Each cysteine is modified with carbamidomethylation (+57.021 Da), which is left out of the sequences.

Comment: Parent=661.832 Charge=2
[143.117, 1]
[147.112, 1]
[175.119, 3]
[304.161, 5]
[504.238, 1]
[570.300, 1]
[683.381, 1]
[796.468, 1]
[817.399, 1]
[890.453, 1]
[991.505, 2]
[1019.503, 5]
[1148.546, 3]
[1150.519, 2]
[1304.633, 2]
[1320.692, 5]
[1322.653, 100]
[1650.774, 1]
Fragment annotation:
mz,ion
175.119,y1
304.161,y2
504.238,y4
817.399,y7
890.453,b8
1019.503,b9
1148.546,b10
991.505,a9
1322.653,p
Possible identities:
* LLQEALEAEER with a sodium ion in place of a proton (+21.982 Da) (unlocalised), probability 40%
* none of these, probability 60%
Observed mass: 1321.649 Da

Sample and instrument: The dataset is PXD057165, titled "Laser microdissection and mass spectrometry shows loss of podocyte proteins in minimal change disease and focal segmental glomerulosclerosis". The sample was obtained from Homo sapiens. The protease here was trypsin. The mass spectrometer was Q Exactive.